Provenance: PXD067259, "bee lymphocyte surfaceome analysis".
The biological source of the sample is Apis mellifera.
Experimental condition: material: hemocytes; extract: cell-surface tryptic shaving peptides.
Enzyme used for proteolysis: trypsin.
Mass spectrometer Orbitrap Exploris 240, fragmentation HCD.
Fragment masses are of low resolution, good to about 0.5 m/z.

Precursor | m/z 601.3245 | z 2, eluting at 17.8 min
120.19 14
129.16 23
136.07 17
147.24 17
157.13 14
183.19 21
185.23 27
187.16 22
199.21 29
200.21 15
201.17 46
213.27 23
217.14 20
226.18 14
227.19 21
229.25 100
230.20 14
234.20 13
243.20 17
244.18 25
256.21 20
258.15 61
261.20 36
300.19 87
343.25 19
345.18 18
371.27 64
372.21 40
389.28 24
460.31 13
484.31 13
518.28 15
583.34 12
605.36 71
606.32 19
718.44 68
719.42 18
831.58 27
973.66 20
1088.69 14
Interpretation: IDAALISEQNK 0.99
Precursor error: -0.5 ppm | Share of listed intensity explained: 63% | Residues whose order the peaks leave open: none
Matched peaks: y(1)-H2O+ (129.16); y(1)+ (147.24); a(2)+ (201.17); b(2)+ (229.25); y(2)-H2O+ (243.20); y(2)-NH3+ (244.18); y(2)+ (261.20); b(3)+ (300.19); a(4)+ (343.25); b(4)+ (371.27); y(3)+ (389.28); b(5)+ (484.31); y(4)+ (518.28); y(5)+ (605.36); y(5)+ isotope (606.32); y(6)+ (718.44); y(6)+ isotope (719.42); y(7)+ (831.58); y(9)+ (973.66); y(10)+ (1088.69)